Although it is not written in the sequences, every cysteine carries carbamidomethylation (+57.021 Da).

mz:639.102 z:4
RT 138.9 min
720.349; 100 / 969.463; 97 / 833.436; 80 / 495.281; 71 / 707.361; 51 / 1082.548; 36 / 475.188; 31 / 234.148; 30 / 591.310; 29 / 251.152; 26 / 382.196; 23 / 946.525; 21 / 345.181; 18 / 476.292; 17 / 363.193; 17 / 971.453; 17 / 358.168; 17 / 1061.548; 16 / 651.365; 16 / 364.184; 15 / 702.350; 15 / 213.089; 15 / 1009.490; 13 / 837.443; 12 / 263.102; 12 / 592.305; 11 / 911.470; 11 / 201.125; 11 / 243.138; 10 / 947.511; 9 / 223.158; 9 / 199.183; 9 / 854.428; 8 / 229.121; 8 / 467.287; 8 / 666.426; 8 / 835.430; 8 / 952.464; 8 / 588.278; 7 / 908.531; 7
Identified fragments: 651.365 = y5 | 837.443 = y6 +W | 952.464 = y7 +D | 1009.490 = y8 +G | 592.305 = y14^3 | 666.426 = b6 | 908.531 = b8 +LE
Likeliest peptide: KVLLPDLEFYVNLGDWPLEHR, probability 90%
PTMs: none; Chemical formula: C121H181N29O32; Calculated monoisotopic mass: 2552.3427 Da; Share of listed intensity explained: 8%; From protein: Protein O-glucosyltransferase 3 (POGLUT3, Q7Z4H8); Residues: 228-248; Species: Homo sapiens; Observed mass: 2552.379 Da
Likely also present: HLMLPDFDLLEDIESK, charge 3, m/z 639.00; its peaks: 234.148 = y2 | 251.152 = b2 | 363.193 = y3 | 382.196 = b3 | 495.281 = b4 | 707.361 = b6 | 720.349 = y6 | 833.436 = y7 | 854.428 = b7 | 969.463 = b8 | 1061.548 = y9 | 1082.548 = b9

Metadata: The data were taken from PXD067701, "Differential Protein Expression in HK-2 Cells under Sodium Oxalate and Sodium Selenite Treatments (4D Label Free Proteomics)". The sample comes from Homo sapiens. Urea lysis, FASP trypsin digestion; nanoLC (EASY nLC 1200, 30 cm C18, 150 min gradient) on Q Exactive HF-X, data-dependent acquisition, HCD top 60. Experimental condition: strain: HK-2; material: cells. The protein sample was treated with trypsin for digestion. Fragmented using HCD.